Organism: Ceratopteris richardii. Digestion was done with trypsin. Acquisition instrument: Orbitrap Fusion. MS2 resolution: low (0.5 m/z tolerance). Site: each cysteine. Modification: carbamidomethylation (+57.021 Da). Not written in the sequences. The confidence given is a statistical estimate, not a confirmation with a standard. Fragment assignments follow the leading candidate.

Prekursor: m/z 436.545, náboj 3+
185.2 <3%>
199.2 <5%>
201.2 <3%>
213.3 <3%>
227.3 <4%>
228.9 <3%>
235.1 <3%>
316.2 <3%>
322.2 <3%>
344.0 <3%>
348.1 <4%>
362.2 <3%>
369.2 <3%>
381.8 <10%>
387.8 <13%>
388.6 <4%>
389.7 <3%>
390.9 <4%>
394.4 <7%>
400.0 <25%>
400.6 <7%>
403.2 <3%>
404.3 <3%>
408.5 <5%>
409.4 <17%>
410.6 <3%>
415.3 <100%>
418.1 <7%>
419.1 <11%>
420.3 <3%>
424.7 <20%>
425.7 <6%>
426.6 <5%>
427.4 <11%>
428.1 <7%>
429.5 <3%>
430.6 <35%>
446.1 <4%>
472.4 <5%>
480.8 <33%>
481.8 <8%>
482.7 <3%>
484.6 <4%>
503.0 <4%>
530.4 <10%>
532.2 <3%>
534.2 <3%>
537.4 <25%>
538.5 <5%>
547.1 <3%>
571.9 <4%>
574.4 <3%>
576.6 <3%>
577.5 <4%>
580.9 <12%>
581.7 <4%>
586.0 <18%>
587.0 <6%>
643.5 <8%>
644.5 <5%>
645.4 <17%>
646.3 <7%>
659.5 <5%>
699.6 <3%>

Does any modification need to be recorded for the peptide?
Yes. To report: oxidation on M1.

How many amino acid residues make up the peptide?
Peptide length = 10 residues.

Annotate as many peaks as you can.
235.1 b2
348.1 b3
387.8 y6++ or y9+++
430.6 parent-H2O+++
480.8 y7++
534.2 b4
537.4 y8++
580.9 y9++

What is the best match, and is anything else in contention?
M[Oxidation]SLWYEHLGR [0.95]

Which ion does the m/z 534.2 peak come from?
m/z 534.2 is identified as b4, representing the first 4 residues (MSLW), charge 1+.